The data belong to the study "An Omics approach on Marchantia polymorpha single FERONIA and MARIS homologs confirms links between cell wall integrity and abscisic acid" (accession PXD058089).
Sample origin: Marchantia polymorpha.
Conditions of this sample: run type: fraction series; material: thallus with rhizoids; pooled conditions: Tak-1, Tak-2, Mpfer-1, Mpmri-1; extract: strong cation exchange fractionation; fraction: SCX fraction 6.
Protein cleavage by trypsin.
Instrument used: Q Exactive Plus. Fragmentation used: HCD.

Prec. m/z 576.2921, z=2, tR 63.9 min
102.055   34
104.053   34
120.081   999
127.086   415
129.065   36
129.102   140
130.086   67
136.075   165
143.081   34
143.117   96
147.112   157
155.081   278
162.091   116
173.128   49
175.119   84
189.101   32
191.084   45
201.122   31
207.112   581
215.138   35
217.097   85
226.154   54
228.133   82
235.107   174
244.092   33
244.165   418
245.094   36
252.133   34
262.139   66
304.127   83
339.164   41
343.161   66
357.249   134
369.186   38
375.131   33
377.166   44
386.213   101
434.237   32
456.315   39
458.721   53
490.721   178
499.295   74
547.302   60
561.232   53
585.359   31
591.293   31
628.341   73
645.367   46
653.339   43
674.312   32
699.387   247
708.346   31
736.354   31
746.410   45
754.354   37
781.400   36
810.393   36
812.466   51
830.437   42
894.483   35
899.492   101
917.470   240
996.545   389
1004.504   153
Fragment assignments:
immonium E 102.055
immonium M 104.053
immonium F 120.081
y1-18 129.102
y1-17 130.086
y1 147.112
a2 207.112
b2-18 217.097
y2-18 226.154
b2 235.107
int NE 244.092
y2 244.165
b3-18 304.127
int NEV 343.161
y3 357.249
int MNE 375.131
y4 456.315
y5 585.359
y7 830.437
y8 917.470
y9 1004.504
Leading candidate: FSSMNEVLPK (99%)
Modifications: none
Mass error: +0.3 ppm
Explained intensity: 50%
Cleavages seen: 8 of 9
Residues whose order the peaks leave open: M4-N5